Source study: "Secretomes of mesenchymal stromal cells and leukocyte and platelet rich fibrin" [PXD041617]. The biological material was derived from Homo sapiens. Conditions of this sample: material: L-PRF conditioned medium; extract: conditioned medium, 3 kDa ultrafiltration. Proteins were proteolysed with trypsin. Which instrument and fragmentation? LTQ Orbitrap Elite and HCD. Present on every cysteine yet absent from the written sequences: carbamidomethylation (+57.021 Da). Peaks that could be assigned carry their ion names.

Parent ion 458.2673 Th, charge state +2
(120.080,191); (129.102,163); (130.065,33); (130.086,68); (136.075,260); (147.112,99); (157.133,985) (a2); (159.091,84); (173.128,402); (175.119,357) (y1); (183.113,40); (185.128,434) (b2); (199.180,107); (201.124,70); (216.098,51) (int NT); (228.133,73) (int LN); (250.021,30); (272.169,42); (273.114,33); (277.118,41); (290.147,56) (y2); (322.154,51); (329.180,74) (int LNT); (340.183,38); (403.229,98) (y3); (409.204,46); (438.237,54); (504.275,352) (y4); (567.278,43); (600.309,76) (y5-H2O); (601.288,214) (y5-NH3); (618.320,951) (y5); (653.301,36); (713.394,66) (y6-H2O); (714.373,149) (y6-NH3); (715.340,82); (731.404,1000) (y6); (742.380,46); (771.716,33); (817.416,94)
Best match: ALLNTLDR 99%
Bond coverage: 6 of 7
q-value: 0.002
Organism: Homo sapiens
Neutral mass: 914.520 Da
Termini: one end was not made by the enzyme
Order not fixed by the main ion series: A1-L2